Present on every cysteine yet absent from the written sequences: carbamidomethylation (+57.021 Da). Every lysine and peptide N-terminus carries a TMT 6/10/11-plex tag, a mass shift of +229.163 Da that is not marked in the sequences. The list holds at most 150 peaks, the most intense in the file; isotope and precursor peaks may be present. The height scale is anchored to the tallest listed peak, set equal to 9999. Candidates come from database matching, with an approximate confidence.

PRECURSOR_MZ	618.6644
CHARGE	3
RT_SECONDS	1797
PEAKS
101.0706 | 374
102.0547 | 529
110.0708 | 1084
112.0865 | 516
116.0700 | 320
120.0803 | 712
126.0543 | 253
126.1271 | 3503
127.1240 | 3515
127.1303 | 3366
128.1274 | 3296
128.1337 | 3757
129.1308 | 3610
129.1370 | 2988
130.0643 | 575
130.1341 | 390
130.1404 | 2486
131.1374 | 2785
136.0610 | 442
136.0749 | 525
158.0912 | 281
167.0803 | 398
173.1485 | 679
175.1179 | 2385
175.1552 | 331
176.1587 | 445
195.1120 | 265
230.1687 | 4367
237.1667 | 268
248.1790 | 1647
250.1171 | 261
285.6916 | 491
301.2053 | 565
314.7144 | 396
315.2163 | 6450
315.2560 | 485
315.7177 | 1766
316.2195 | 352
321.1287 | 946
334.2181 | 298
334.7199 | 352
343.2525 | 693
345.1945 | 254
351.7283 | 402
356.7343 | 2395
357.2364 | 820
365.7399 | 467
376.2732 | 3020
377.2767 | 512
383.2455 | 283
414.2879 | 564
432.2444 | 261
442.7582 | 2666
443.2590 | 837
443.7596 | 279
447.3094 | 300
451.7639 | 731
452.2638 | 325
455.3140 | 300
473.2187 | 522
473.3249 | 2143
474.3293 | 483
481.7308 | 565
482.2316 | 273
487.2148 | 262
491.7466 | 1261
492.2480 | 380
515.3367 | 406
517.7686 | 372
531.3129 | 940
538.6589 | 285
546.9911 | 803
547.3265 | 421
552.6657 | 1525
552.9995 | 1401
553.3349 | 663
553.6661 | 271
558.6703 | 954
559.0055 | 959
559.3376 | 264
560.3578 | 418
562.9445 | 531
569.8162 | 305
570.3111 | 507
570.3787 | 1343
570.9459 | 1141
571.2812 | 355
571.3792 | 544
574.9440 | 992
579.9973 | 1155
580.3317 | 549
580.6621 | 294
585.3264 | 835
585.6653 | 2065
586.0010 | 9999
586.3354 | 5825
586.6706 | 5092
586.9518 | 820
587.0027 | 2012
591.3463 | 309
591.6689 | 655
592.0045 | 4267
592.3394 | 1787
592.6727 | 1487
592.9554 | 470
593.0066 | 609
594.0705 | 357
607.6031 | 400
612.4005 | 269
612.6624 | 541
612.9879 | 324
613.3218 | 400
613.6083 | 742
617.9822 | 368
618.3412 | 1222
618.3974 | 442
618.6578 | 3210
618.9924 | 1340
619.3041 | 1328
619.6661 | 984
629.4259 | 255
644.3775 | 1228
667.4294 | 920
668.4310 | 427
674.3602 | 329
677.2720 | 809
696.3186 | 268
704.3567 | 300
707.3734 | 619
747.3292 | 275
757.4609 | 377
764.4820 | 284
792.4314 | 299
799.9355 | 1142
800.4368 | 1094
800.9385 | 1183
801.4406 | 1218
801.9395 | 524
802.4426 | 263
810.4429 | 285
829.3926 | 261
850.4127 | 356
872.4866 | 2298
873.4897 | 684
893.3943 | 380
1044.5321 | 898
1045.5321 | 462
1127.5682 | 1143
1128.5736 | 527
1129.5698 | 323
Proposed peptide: LATELDGDT(ph)PKR - secure, 99%
Modifications: phosphorylation on T9
Theoretical neutral mass: 1852.9701 Da
Explained intensity: 58%
Species: Danio rerio
Measured neutral mass: 1852.971 Da
Order taken from the database: G7-D8, P10-K11
Fragment matches:
mz,ion
175.1179,y1
629.4259,y3
315.2163,y3 2+
810.4429,y4
491.7466,y6 2+
343.2525,b1
414.2879,b2
515.3367,b3
644.3775,b4
757.4609,b5
872.4866,b6
1044.5321,b8
158.0912,y1-NH3
612.4005,y3-NH3
792.4314,y4-H2O
356.7343,y4-H3PO4 2+
442.7582,y6-H3PO4 2+
707.3734,y11-H3PO4 2+
1127.5682,b9-H3PO4
315.2560,a1
586.0010,precursor-H3PO4 3+
612.6624,precursor-H2O 3+
612.9879,precursor-NH3 3+
618.6578,precursor 3+
102.0547,immonium E
112.0865,immonium R-NH3
230.1687,cleaved tag
126.1271,tag reporter
127.1240,tag reporter
127.1303,tag reporter
128.1274,tag reporter
128.1337,tag reporter
129.1308,tag reporter
129.1370,tag reporter
130.1341,tag reporter
130.1404,tag reporter
131.1374,tag reporter
315.7177,y3 2+ isotope
316.2195,y3 2+ 2nd isotope
357.2364,y4-H3PO4 2+ isotope
443.2590,y6-H3PO4 2+ isotope
443.7596,y6-H3PO4 2+ 2nd isotope
492.2480,y6 2+ isotope
586.3354,precursor-H3PO4 3+ isotope
586.6706,precursor-H3PO4 3+ 2nd isotope
587.0027,precursor-H3PO4 3+ 3rd isotope
613.3218,precursor-NH3 3+ isotope
618.9924,precursor 3+ isotope
873.4897,b6 isotope
1045.5321,b8 isotope
1128.5736,b9-H3PO4 isotope
1129.5698,b9-H3PO4 2nd isotope

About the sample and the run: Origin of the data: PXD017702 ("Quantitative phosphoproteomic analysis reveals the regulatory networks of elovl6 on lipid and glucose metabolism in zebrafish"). The sample was prepared from Danio rerio. Recorded for this sample: material: liver; extract: IMAC phosphopeptide enrichment; tmt mix: wild type and elovl6 knockout livers. The proteins had been digested by trypsin. Instrument used: Q Exactive Plus. Fragmentation used: HCD.